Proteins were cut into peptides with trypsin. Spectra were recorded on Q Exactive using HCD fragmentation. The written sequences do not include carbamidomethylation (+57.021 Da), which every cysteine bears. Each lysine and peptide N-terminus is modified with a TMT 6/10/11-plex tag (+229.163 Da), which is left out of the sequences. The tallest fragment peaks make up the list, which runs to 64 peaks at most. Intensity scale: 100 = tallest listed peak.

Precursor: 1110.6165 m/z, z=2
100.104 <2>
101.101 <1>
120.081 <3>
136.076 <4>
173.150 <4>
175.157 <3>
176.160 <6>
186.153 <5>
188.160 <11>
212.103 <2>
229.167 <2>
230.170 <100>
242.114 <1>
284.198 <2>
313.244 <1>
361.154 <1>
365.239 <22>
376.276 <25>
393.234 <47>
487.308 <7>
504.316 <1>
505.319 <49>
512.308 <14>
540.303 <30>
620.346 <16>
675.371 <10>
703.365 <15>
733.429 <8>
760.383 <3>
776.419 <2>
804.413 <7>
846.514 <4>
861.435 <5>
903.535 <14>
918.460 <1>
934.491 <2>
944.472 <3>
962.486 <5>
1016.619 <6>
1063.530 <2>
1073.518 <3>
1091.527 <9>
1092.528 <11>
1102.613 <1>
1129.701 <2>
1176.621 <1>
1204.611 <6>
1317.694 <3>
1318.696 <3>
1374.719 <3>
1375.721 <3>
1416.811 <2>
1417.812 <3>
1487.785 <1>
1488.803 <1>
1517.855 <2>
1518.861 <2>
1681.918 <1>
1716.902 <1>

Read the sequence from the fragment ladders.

Precursor m/z 1110.6165 at 2+ works out to 2219.218 Da neutral mass.

For the y series, read from the C-terminus and start from water plus a proton (19.018):
y1 376.276: +357.258 = K(+229.16)
y2 505.319: +129.043 = E
y3 620.346: +115.027 = D
y4 733.429: +113.083 = L/I
y5 846.514: +113.085 = L/I
y6 903.535: +57.021 = G
y7 1016.619: +113.084 = L/I
y8 1129.701: +113.082 = L/I
y(n) 1416.811: +287.110 = a gap (could be T + W, in either order)
y(n) 1517.855: +101.044 = T
From the end of the y ladder to the whole peptide (MH+): 702.37 = a gap, left open

Beginning at a proton (1.007), read the b ions from the N-terminus:
b1 393.234: +392.227 = Y with the terminal +229.16
b2 540.303: +147.069 = F
b3 703.365: +163.062 = Y
b4 804.413: +101.048 = T
b5 861.435: +57.022 = G
b6 962.486: +101.051 = T
b7 1091.527: +129.041 = E
b8 1204.611: +113.084 = L/I
b9 1317.694: +113.083 = L/I
b10 1374.719: +57.025 = G

Matched to YFYTGTEILGLIDEK, 2219.213 Da calc. The steps do not tell L from I, so the letters chosen there are not shown by the ladders.

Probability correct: 99%
Peak identities: 376.28 y1; 505.32 y2; 620.35 y3; 733.43 y4; 846.51 y5; 903.54 y6; 1016.62 y7; 1129.70 y8; 1416.81 y11; 1517.86 y12; 393.23 b1; 540.30 b2; 703.37 b3; 804.41 b4; 861.44 b5; 962.49 b6; 1091.53 b7; 1204.61 b8; 1317.69 b9; 1374.72 b10; 487.31 y2-18; 944.47 b6-18; 1073.52 b7-18; 365.24 a1; 512.31 a2; 675.37 a3; 776.42 a4; 934.49 a6; 1063.53 a7; 1176.62 a8; 284.20 internal ILG; 120.08 F immonium; 136.08 Y immonium; 230.17 whole tag; 1092.53 b7+i; 1318.70 b9+i; 1375.72 b10+i; 1417.81 y11+i; 1518.86 y12+i